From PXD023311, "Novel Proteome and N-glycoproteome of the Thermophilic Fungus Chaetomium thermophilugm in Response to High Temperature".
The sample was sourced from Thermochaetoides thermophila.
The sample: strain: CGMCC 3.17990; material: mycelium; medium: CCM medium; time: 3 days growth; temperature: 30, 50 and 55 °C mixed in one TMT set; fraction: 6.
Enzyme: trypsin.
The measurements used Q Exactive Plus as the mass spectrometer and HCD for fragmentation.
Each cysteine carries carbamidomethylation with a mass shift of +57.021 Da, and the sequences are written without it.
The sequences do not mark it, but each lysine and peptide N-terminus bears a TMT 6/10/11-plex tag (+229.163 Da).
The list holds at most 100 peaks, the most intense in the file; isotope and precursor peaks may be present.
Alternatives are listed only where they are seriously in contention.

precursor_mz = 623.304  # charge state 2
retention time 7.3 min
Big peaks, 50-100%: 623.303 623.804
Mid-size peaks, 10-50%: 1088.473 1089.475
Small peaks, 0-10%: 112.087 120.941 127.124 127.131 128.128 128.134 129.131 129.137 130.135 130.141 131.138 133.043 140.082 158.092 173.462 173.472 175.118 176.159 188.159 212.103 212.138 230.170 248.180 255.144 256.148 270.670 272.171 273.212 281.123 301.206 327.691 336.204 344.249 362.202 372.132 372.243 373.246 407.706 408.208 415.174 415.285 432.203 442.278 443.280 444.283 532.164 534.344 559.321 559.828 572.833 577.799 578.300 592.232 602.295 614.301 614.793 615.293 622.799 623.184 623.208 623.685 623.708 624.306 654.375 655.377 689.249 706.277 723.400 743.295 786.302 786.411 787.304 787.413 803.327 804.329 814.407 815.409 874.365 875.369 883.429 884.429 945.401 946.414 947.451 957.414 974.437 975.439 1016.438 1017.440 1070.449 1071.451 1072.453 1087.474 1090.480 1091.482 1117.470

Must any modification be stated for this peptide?
No reportable modification.

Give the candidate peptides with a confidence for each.
AAAPNCCPR
Certainty: 0.99

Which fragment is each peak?
112.087 imm. R-NH3, 127.124 reporter ion, 127.131 reporter ion, 128.128 reporter ion, 128.134 reporter ion, 129.131 reporter ion, 129.137 reporter ion, 130.135 reporter ion, 130.141 reporter ion, 131.138 reporter ion, 133.043 imm. C(cam), 158.092 y1-NH3, 175.118 y1, 212.103 int PN, 230.170 whole tag, 255.144 y2-NH3, 256.148 y2-NH3 isotope, 272.171 y2, 273.212 a1, 301.206 b1, 344.249 a2, 372.132 int PNC, 372.243 b2, 373.246 b2 isotope, 415.174 y3-NH3, 415.285 a3, 432.203 y3, 443.280 b3, 444.283 b3 isotope, 532.164 int PNCC, 592.232 y4, 614.301 prec-H2O 2+, 614.793 prec-NH3 2+, 615.293 prec-NH3 2+ isotope, 623.303 prec 2+, 623.804 prec 2+ isotope, 624.306 prec 2+ 2nd isotope, 654.375 b5, 655.377 b5 isotope, 689.249 y5-NH3, 706.277 y5, 786.302 y6-NH3, 786.411 a6, 787.304 y6-NH3 isotope, 787.413 a6 isotope, 803.327 y6, 804.329 y6 isotope, 814.407 b6, 815.409 b6 isotope, 874.365 y7, 875.369 y7 isotope, 945.401 y8, 957.414 b7-NH3, 974.437 b7, 975.439 b7 isotope

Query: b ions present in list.
b1, b2, b3, b5, b6 and b7.